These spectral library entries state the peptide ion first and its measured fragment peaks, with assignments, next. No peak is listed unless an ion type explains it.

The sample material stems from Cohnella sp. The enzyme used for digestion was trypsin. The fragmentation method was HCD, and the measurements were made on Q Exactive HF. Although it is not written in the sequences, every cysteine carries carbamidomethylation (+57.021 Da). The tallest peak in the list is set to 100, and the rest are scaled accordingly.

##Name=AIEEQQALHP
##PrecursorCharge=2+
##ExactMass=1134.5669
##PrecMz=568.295
101.072 | 11 (Imm-Q); 102.056 | 15 (Imm-E); 110.072 | 25 (Imm-H); 116.071 | 12 (y1); 157.134 | 100 (a2);
185.129 | 55 (b2); 215.139 | 15 (internal-IE-CO); 243.135 | 13 (internal-IE); 253.130 | 26 (y2); 437.253 | 15 (y4);
676.343 | 12 (y6-NH3); 693.370 | 10 (y6); 822.412 | 15 (y7); 951.456 | 21 (y8)
Certainty: 99%

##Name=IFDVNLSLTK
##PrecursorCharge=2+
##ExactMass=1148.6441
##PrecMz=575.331
120.081 | 84 (Imm-F); 129.102 | 15 (y1-H2O); 130.087 | 8 (y1-NH3); 147.113 | 18 (y1); 233.165 | 100 (a2);
248.161 | 10 (y2); 261.159 | 28 (b2); 263.104 | 8 (internal-FD); 329.146 | 8 (internal-DVN); 343.236 | 7 (y3-H2O);
361.245 | 10 (y3); 376.187 | 21 (b3); 448.277 | 20 (y4); 561.369 | 8 (y5); 675.403 | 23 (y6);
774.475 | 21 (y7); 889.501 | 93 (y8); 1036.569 | 46 (y9)
Certainty: 99%

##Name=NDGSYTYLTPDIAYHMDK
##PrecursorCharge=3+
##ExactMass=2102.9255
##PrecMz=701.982
110.072 | 11 (Imm-H); 129.103 | 11 (y1-H2O); 136.076 | 67 (Imm-Y); 147.113 | 13 (y1); 202.082 | 30 (a2);
213.051 | 10 (b2-NH3); 213.087 | 23 (internal-PD); 215.139 | 12 (internal-LT); 230.078 | 66 (b2); 237.123 | 21 (internal-YT-CO);
249.160 | 10 (internal-YL-CO); 265.119 | 30 (internal-YT); 277.155 | 13 (internal-YL); 287.099 | 13 (b3); 356.121 | 11 (b4-H2O);
378.203 | 17 (internal-TYL); 393.183 | 12 (y3); 530.240 | 28 (y4); 545.255 | 53 (y9(2+)); 595.780 | 15 (y10(2+));
693.305 | 26 (y5); 697.334 | 13 (internal-PDIAYH); 764.339 | 26 (y6); 877.425 | 23 (y7); 992.451 | 17 (y8);
1089.503 | 100 (y9); 1190.551 | 37 (y10); 1303.637 | 14 (y11)
Certainty: 99%

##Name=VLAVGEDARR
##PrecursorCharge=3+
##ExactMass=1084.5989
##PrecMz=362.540
112.087 | 4 (Imm-R-NH3); 143.118 | 26 (internal-AV-CO); 157.134 | 6 (internal-LA-CO); 171.113 | 8 (internal-AV); 175.120 | 23 (y1);
185.129 | 5 (internal-LA); 185.165 | 44 (a2); 201.633 | 11 (y3(2+)); 213.160 | 16 (b2); 341.220 | 10 (internal-LAVG);
352.177 | 11 (y6(2+)); 401.713 | 22 (y7(2+)); 428.226 | 17 (y8-H2O(2+)); 437.231 | 100 (y8(2+)); 493.774 | 37 (y9(2+));
703.352 | 5 (y6)
Certainty: 90%

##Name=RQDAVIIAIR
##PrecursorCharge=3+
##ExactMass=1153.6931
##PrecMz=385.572
157.135 | 8 (internal-IA-CO); 158.093 | 9 (y1-NH3); 175.120 | 51 (y1); 185.129 | 9 (internal-IA); 199.181 | 16 (internal-II-CO);
227.176 | 17 (internal-II); 236.665 | 7 (y4(2+)); 271.177 | 10 (y2-NH3); 288.203 | 13 (y2); 359.240 | 76 (y3);
400.194 | 39 (b3); 471.232 | 83 (b4); 472.324 | 100 (y4); 542.305 | 21 (a5); 570.300 | 97 (b5);
585.409 | 53 (y5); 655.389 | 15 (a6); 683.381 | 28 (b6)
Certainty: 99%